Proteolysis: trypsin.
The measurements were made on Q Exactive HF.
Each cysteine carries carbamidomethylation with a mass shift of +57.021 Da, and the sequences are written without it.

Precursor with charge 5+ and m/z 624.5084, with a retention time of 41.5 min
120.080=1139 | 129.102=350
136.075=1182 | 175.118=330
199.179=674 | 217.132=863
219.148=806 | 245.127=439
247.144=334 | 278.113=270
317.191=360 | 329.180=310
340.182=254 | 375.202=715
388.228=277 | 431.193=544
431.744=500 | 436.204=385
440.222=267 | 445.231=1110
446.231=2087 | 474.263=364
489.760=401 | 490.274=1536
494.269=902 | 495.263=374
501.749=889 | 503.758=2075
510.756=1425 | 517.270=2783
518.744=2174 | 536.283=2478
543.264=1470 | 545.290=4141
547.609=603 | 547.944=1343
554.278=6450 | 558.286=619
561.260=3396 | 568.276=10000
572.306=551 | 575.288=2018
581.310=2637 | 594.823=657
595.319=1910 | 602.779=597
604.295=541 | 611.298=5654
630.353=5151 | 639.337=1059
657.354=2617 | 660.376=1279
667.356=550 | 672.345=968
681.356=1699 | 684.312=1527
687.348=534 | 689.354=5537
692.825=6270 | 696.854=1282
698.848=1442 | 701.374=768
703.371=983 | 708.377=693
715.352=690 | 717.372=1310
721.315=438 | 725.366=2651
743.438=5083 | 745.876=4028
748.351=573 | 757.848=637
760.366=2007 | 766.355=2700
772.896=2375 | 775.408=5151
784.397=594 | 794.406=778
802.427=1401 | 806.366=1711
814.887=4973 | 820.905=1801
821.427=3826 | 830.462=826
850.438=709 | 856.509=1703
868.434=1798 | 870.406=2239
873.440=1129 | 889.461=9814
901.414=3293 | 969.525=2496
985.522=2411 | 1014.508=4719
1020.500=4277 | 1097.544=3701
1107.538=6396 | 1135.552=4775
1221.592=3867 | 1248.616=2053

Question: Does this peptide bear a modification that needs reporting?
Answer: No.

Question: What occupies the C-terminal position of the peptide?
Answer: Arginine (R).

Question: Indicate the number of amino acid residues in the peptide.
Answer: 27 residues in total.

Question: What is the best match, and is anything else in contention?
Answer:
* VFEGVHLSHEIIEPFYNSMSIKDEAAR | high, 99%

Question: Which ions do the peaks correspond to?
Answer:
- y1 +R, 175.118
- y3 +AA, 317.191
- y4 +E, 446.231
- y5 +D, 561.260
- y6 +K, 689.354
- y7 +I, 802.427
- y8 +S, 889.461
- y8^2, 445.231
- y9 +M, 1020.500
- y9^2, 510.756
- y10 +S, 1107.538
- y10^2, 554.278
- y11 +N, 1221.592
- y11^2, 611.298
- y12^2 +Y, 692.825
- y13^2 +F, 766.355
- y14^2 +P, 814.887
- b2 +VF, 247.144
- b9^2, 503.758
- b10 +E, 1135.552
- b10^2, 568.276
- b11 +I, 1248.616
- b12^2 +I, 681.356
- b13^2 +E, 745.876
- b14^2 +P, 794.406
- y9-H2O^2, 501.749
- y11-NH3^2, 602.779
- y12-NH3^2, 684.312
- y13-NH3^2, 757.848
- y14-NH3^2, 806.366
- y15-H2O^2, 870.406
- b12-H2O^2, 672.345
- a2, 219.148
- PF-CO internal, 217.132
- PF internal, 245.127
- YN internal, 278.113
- IEP internal, 340.182
- immonium F, 120.080
- immonium Y, 136.075

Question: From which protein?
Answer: Glutathione S-transferase (PPAR00522_LOCUS2327, A0A7S0ULC7, Polytomella parva), residues 90 to 116.

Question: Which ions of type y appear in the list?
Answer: y1, y3, y4, y5, y6, y7, y8, y9, y10, y11, y12, y13 and y14.

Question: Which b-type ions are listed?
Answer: b2, b9, b10, b11, b12, b13 and b14.